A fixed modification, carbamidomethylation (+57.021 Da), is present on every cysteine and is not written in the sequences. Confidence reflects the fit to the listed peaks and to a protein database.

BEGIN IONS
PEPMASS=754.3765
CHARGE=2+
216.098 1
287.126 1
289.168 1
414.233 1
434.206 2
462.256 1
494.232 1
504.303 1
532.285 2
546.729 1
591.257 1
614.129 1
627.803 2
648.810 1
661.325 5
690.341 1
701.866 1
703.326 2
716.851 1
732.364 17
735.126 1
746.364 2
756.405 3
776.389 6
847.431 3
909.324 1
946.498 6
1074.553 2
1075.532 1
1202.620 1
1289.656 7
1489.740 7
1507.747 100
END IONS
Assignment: AFSGAQK(hib)AETAANR
Chance of being right: 90%
Other possibilities: none
PTMs: hydroxyisobutyrylation on K7
Formula: C63H102N20O23
Monoisotopic mass: 1506.7427 Da
Explained intensity: 81%
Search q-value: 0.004
Neutral mass: 1506.738 Da
Cleavage: one end was not made by the enzyme
Residues the ladder does not order: A1-F2, G4-A5, T10-R14
Ions assigned: 532.29 -> y_5, 661.33 -> y_6, 732.36 -> y_7, 946.50 -> y_8, 1074.55 -> y_9, 1202.62 -> y_11, 1289.66 -> y_12, 434.21 -> b_5, 776.39 -> b_7, 847.43 -> b_8, 1507.75 -> prec, 216.10 -> int. SGA, 414.23 -> int. AQK(hib)

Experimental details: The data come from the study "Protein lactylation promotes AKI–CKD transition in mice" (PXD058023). The biological material was derived from Mus musculus. Proteins were subjected to digestion with trypsin. The instrument used was timsTOF Pro. Note that fragments of known charge are reported as if singly charged.